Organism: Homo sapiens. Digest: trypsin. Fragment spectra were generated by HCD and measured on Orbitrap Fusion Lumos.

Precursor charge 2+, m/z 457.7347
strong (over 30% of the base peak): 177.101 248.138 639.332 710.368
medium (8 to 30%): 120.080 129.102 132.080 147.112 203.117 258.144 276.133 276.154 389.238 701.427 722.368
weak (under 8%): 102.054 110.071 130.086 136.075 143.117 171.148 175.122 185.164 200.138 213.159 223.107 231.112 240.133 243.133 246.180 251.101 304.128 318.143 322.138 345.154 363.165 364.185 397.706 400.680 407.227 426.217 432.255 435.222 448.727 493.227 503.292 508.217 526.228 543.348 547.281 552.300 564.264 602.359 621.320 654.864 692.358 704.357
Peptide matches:
- [Carbamidomethyl]-FASYIEK [high, 85%]
- another sequence or form [very low, 15%]
PTMs: carbamidomethylation on the N-terminus
Elemental formula: C43H63N9O13
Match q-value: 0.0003
Protein: Glial fibrillary acidic protein (GFAP, P14136)
Residues: 80-86
Protein's organism: Homo sapiens
Observed mass: 913.455 Da
Stretches of unproven order: none
Fragment ions:
ion	m/z
Imm-E	102.054
Imm-F	120.080
y1-H2O	129.102
y1-NH3	130.086
Imm-Y	136.075
y1	147.112
a1	177.101
internal SY-CO	223.107
internal IE	243.133
a2	248.138
internal SY	251.101
y2-H2O	258.144
b2	276.133
y2	276.154
internal ASY-H2O	304.128
internal ASY	322.138
b3-H2O	345.154
b3	363.165
internal SYI	364.185
y3	389.238
internal ASYI	435.222
prec-H2O++	448.727
internal SYIE	493.227
b4-H2O	508.217
b4	526.228
y4	552.300
y5-H2O	621.320
y5	639.332
y6-H2O	692.358
y6	710.368